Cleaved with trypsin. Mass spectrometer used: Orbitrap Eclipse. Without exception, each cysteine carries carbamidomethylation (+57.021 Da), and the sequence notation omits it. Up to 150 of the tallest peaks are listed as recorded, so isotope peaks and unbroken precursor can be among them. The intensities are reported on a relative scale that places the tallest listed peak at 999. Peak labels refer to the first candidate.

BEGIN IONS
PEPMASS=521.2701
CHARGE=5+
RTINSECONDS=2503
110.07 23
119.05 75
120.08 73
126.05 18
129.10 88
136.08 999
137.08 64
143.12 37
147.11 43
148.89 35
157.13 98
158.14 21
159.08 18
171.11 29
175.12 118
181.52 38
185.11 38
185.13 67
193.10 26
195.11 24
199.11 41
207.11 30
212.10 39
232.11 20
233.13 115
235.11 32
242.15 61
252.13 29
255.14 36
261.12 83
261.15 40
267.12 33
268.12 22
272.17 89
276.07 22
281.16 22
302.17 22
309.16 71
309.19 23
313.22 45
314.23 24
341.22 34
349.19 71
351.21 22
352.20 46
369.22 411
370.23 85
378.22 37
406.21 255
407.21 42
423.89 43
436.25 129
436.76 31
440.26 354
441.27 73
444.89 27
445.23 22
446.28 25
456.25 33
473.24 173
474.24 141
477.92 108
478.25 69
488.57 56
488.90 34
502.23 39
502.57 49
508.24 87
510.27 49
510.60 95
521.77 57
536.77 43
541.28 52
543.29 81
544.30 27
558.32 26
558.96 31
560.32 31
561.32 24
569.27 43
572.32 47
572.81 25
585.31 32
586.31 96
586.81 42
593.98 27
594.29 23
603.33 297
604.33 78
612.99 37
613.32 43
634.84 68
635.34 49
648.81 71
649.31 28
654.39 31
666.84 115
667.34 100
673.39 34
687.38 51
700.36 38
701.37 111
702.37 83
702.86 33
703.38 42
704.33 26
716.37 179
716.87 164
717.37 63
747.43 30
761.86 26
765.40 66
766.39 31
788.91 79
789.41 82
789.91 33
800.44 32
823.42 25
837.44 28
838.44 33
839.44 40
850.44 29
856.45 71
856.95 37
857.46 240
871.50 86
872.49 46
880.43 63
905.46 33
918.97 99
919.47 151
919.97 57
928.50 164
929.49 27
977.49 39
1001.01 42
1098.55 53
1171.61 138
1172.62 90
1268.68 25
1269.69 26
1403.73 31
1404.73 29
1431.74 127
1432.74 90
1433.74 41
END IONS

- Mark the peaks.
  y(1) +R (175.12), y(2) +P (272.17), y(3) +P (369.22), y(3)++ (185.11), y(4) +A (440.26), y(5) +Y (603.33), y(5)++ (302.17), y(6) +Y (766.39), y(7) +G (823.42), y(8) +G (880.43), y(9) +P (977.49), y(22)++ (1171.61), b(2) +YP (261.12), b(10) (1098.55), b(12)++ +PH (666.84), b(12)+++ (444.89), b(13) +V (1431.74), b(13)++ (716.37), b(13)+++ (477.92), b(14)+++ +P (510.27), b(17)+++ +PPG (593.98), b(18)++ +G (918.97), b(18)+++ (612.99), y(2)-NH3 (255.14), y(3)-NH3 (352.20), a(2) (233.13), a(13) (1403.73), internal AV-CO (143.12), internal AV (171.11), internal PP (195.11), internal YA-CO (207.11), internal PGG (212.10), internal YA (235.11), internal AVA (242.15), internal PPG (252.13), internal PPGG (309.16), internal PPPG (349.19), internal PPPGG (406.21), internal PHAVAH (613.32), immonium H (110.07), immonium Y (136.08), immonium Y iso1 (137.08), y(3) iso1 (370.23), internal PPPGG iso1 (407.21), y(4) iso1 (441.27), b(12)+++ iso1 (445.23), b(13)+++ iso1 (478.25), y(5) iso1 (604.33), b(12)++ iso1 (667.34), b(13)++ iso1 (716.87), b(13)++ iso2 (717.37), b(18)++ iso1 (919.47), b(18)++ iso2 (919.97), a(13) iso1 (1404.73), b(13) iso1 (1432.74), b(13) iso2 (1433.74)

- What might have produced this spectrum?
  YPPPHAVAHQPHVPPPGGYYAPPR, very strong, 99%

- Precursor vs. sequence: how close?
  Using the theoretical m/z of 521.2679, one obtains an error of +4.3 ppm.

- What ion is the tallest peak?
  m/z 136.08 is assigned as immonium Y, that is, the immonium ion of tyrosine.

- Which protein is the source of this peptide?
  RNA recognition motif-containing protein (TGME49_265530, A0A125YR63), residues 297 to 320.

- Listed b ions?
  b2, b10, b12, b13, b14, b17 and b18.